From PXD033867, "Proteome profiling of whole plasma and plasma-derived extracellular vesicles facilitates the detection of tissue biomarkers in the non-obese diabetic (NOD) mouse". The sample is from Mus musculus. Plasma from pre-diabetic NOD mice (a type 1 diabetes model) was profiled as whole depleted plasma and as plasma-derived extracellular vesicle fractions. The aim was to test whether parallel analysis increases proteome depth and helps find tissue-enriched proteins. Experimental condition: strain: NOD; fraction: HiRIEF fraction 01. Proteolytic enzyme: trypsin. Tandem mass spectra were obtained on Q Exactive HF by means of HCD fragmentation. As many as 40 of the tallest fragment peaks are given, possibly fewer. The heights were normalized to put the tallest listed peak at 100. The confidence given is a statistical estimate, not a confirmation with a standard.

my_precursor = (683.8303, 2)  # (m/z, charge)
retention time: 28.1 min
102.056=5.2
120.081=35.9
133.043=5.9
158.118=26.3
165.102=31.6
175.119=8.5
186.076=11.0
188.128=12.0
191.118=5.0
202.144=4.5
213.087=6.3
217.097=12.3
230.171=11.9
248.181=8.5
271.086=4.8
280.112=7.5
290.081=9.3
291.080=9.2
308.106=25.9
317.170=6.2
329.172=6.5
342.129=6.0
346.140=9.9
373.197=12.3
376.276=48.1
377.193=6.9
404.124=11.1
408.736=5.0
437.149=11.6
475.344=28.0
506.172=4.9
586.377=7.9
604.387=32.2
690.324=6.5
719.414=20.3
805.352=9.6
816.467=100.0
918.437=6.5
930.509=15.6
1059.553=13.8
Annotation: immonium E = 102.06; immonium F = 120.08; immonium C(cam) = 133.04; int(PD) = 213.09; intact tag = 230.17; a2 = 280.11; int(C[Carbamidomethyl]E) = 290.08; b2 = 308.11; int(PDE) = 342.13; y1 = 376.28; int(C[Carbamidomethyl]EN) = 404.12; y5^2+ = 408.74; b3 = 437.15; y2 = 475.34; y3-18 = 586.38; y3 = 604.39; y4 = 719.41; y5 = 816.47; y6 = 930.51; y7 = 1059.55
Sequence: FC[Carbamidomethyl]ENPDEVK[TMT6plex]
Probability correct: 0.99
Close rivals: none in contention
PTMs: carbamidomethylation on C2 and a TMT 6/10/11-plex tag on K9
Error: +1.7 ppm
Explained intensity: 67%
Bond coverage: 7 of 8
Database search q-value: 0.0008
Protein match: Coagulation factor V (F5, O88783)
Organism: Mus musculus
Observed mass: 1365.646 Da
Order taken from the database: F1-C2